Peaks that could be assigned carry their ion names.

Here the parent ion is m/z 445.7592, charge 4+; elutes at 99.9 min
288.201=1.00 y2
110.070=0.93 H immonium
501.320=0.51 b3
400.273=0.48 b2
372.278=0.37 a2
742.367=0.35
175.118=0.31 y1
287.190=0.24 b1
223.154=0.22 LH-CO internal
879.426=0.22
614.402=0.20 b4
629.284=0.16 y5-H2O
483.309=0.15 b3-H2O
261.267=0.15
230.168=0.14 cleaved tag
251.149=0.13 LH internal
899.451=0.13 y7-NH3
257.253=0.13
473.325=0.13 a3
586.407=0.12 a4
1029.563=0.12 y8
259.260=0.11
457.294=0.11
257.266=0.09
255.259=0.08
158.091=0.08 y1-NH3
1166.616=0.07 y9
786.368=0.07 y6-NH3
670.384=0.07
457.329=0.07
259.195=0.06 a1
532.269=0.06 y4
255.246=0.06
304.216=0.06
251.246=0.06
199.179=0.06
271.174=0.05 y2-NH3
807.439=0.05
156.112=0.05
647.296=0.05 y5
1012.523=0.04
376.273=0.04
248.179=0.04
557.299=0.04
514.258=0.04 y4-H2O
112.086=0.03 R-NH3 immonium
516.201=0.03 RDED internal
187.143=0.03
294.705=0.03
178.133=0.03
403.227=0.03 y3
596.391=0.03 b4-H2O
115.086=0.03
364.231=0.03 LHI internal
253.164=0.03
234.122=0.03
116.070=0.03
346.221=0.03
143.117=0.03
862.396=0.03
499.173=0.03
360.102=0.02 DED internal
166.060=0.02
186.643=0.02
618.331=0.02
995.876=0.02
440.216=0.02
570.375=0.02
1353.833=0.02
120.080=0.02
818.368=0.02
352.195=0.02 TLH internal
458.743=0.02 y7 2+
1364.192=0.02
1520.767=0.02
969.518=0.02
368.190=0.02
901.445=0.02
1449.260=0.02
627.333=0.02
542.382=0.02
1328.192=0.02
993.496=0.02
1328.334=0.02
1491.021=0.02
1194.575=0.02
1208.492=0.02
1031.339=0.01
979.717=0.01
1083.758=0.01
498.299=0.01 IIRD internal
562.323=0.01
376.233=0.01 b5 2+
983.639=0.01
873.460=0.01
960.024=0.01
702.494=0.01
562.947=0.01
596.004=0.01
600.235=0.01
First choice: (tmt)-GITLHIIRDEDIR
Confidence: 99%
Modified residues: a TMT 6/10/11-plex tag on the N-terminus | Molecular formula: C75[13C]4H135N22[15N]O23 | Calculated monoisotopic mass: 1779.0206 Da | Error: -7.2 ppm | Matched intensity: 69% | Bond coverage: 11 of 12 | Organism: Mytilus galloprovincialis | Observed mass: 1779.008 Da

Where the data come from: Source species: Mytilus galloprovincialis. The sample: material: oocytes; multiplexed conditions: seawater control, DMSO 1.5 M, ethylene glycol 1.5 M, each cryoprotectant with flash freezing or monitored slow freezing; fraction: 7. Cleaved with trypsin. Acquisition was done on LTQ Orbitrap Elite.